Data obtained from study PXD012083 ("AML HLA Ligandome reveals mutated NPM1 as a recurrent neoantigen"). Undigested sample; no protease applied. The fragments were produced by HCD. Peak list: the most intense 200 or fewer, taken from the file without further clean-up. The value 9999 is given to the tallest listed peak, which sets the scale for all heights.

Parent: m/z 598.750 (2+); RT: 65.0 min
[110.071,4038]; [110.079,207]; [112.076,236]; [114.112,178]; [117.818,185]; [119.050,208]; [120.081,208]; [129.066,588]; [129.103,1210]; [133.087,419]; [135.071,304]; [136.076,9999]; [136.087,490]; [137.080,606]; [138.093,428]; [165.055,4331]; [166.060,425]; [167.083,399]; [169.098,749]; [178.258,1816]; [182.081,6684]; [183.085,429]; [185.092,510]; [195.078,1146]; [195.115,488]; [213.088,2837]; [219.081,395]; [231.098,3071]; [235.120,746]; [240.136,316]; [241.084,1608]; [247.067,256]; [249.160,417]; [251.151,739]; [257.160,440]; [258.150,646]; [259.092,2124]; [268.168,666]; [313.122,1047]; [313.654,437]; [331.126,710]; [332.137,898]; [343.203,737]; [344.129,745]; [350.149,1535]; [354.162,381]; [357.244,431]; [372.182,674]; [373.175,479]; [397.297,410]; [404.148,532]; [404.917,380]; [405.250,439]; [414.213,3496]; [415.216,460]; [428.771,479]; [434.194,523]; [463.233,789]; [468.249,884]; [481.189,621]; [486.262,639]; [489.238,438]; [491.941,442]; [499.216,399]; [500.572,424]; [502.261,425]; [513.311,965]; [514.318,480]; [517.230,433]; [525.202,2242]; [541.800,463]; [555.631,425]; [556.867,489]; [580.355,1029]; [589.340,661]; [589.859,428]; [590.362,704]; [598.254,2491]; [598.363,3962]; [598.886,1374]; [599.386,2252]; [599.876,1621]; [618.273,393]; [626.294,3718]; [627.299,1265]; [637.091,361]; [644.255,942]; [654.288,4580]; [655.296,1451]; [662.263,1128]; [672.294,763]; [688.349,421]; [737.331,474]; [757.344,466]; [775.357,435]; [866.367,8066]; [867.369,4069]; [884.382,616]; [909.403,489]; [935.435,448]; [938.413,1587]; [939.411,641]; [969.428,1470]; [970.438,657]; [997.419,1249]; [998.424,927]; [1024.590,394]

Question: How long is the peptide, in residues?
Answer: Peptide length = 9 residues.

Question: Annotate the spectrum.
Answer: 182.081 is y1 +Y; 313.122 is y2 +M; 525.202 is y4 +PD; 662.263 is y5 +H; 775.357 is y6 +L; 938.413 is y7 +Y; 259.092 is b2 +EE; 672.294 is b5 +YLH; 884.382 is b7 +PD; 644.255 is y5-H2O; 757.344 is y6-H2O; 241.084 is b2-H2O; 404.148 is b3-H2O; 517.230 is b4-H2O; 654.288 is b5-H2O; 866.367 is b7-H2O; 997.419 is b8-H2O; 499.216 is b8-H2O++; 231.098 is a2; 185.092 is internal-PD-CO; 213.088 is internal-PD; 235.120 is internal-HP; 251.151 is internal-LH; 344.129 is internal-PDM; 350.149 is internal-HPD; 414.213 is internal-YLH; 463.233 is internal-LHPD; 481.189 is internal-HPDM; 110.071 is imm H; 136.076 is imm Y; 137.080 is imm Y M+1; 183.085 is y1 M+1; 415.216 is internal-YLH M+1; 655.296 is b5-H2O M+1; 867.369 is b7-H2O M+1; 939.411 is y7 M+1; 998.424 is b8-H2O M+1

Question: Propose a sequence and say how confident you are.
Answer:
1. EEYLHPDMY: 0.99

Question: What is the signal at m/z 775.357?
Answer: m/z 775.357 represents y6, namely the last 6 residues (LHPDMY), charge 1+.

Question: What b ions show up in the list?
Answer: b2, b5 and b7.

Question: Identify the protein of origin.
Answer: Inhibitor of nuclear factor kappa-B kinase subunit epsilon (IKBKE, Q14164), residues 177 to 185 (other genes whose proteins hold it: 1).

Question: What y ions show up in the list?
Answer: y1, y2, y4, y5, y6 and y7.